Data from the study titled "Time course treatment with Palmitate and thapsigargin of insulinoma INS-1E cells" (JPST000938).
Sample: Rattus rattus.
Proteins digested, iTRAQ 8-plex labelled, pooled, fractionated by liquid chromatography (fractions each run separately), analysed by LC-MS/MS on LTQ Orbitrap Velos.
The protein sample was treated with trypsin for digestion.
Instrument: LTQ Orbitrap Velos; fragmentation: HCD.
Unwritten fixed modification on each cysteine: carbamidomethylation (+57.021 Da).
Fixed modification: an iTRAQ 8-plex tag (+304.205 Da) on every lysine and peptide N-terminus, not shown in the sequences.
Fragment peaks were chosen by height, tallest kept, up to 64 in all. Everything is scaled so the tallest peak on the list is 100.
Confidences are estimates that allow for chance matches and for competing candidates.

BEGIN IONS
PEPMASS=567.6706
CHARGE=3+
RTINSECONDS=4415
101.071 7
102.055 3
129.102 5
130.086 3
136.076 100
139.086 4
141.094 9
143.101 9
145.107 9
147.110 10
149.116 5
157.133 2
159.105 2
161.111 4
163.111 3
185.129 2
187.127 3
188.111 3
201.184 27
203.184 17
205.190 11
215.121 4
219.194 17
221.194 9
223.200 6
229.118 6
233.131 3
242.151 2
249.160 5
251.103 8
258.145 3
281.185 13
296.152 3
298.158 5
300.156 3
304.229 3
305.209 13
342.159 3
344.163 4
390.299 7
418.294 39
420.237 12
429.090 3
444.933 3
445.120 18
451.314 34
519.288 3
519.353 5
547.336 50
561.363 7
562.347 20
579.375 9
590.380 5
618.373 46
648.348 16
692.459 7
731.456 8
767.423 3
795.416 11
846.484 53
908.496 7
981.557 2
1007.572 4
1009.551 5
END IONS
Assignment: LEALDYLQK
ID confidence: 0.99
Molecular formula: C64[13C]14H129N17[15N]2O22 | Matched intensity: 60% | Backbone bonds with an ion: 8 of 8 | Observed mass: 1699.990 Da | Order not shown by the fragments: none
Peak annotations: 451.314 = y1; 579.375 = y2; 692.459 = y3; 418.294 = b1; 547.336 = b2; 618.373 = b3; 731.456 = b4; 846.484 = b5; 1009.551 = b6; 561.363 = y2-H2O; 562.347 = y2-NH3; 390.299 = a1; 590.380 = a3; 981.557 = a6; 157.133 = int AL-CO; 185.129 = int AL; 229.118 = int LD; 242.151 = int LQ; 300.156 = int ALD; 101.071 = immonium Q; 102.055 = immonium E; 136.076 = immonium Y; 305.209 = whole tag